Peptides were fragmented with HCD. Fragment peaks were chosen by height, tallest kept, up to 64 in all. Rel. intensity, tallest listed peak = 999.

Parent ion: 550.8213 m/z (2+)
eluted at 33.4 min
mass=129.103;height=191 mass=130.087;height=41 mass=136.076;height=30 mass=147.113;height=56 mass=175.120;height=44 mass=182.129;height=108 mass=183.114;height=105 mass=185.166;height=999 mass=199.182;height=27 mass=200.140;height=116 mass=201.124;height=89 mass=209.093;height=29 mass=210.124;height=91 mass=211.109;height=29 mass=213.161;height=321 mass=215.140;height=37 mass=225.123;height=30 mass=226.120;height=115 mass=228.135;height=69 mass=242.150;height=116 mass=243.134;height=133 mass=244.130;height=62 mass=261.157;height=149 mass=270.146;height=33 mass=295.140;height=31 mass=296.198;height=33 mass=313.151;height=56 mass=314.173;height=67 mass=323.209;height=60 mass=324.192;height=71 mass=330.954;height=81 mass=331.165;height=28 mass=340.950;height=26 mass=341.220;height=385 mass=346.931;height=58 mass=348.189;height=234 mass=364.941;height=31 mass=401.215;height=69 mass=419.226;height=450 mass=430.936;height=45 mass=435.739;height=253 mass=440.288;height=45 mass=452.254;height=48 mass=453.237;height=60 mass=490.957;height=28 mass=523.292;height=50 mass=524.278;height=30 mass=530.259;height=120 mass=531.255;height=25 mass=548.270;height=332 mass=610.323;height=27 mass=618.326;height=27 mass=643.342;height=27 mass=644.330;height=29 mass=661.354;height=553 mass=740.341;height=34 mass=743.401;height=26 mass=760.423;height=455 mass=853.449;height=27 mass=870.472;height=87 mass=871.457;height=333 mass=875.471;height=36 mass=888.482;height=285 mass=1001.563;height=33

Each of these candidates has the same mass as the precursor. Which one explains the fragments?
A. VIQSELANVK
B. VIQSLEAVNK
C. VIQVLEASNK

Option C, VIQVLEASNK.

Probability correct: 99%
Fragment matches: a(2) (185.17) | y(6) (661.35) | y(7) (760.42) | y(4) (419.23) | b(3) (341.22) | y(8)-NH3 (871.46) | y(5) (548.27) | b(2) (213.16) | y(8) (888.48) | y(8)-H2O 2+ (435.74) | y(3) (348.19) | y(1)-H2O (129.10) | y(2) (261.16) | LE internal (243.13) | y(5)-H2O (530.26) | QV-CO internal (200.14) | IQ internal (242.15) | y(8)-H2O (870.47) | b(3)-NH3 (324.19) | y(4)-H2O (401.22) | QV internal (228.14) | LEA internal (314.17) | y(2)-NH3 (244.13) | b(3)-H2O (323.21) | y(1) (147.11) | b(4) (440.29) | y(1)-NH3 (130.09) | LE-CO internal (215.14) | y(9) (1001.56) | LE-H2O internal (225.12) | y(6)-NH3 (644.33) | y(3)-NH3 (331.17) | y(6)-H2O (643.34) | y(7)-NH3 (743.40)